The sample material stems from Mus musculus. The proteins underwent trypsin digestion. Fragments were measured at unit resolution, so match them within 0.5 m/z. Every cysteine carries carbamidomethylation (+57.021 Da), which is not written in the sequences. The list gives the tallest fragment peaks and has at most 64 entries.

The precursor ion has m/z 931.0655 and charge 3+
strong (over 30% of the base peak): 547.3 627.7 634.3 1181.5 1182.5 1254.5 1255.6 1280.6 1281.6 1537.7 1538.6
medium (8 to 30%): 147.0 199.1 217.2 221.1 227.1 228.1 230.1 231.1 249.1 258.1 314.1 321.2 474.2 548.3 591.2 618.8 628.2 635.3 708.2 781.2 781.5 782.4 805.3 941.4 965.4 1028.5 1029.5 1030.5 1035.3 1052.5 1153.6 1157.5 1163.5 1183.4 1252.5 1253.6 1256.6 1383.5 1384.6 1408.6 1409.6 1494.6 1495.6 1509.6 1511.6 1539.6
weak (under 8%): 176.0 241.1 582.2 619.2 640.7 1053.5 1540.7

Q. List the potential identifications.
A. FTAAREECSEVQEPESCFSPESSK (99%)

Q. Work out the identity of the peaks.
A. y1 at 147.0, a2 at 221.1, b2 at 249.1, y3 at 321.2, y5 or b5 at 547.3, b10-H2O++ at 582.2, b10++ at 591.2, y11++ at 627.7, y6 at 634.3, y6 M+1 at 635.3, b11++ at 640.7, y7 at 781.5, b7 at 805.3, y8 at 941.4, b8 at 965.4, y9 at 1028.5, b9-NH3 at 1035.3, b9 at 1052.5, b9 M+1 at 1053.5, y10 at 1157.5, b10-H2O at 1163.5, b10 at 1181.5, b10 M+1 at 1182.5, a11 at 1252.5, y11 at 1254.5, y11 M+1 at 1255.6, b11 at 1280.6, b11 M+1 at 1281.6, y12 at 1383.5, b12 at 1408.6, b12 M+1 at 1409.6, y13-NH3 at 1494.6, y13-NH3 M+1 at 1495.6, y13 at 1511.6, b13 at 1537.7, b13 M+1 at 1538.6

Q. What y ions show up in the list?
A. y1, y3, y6, y7, y8, y9, y10, y11, y12 and y13.

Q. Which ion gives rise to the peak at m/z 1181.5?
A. m/z 1181.5 is b10: the first 10 residues (FTAAREECSE), charge 1+.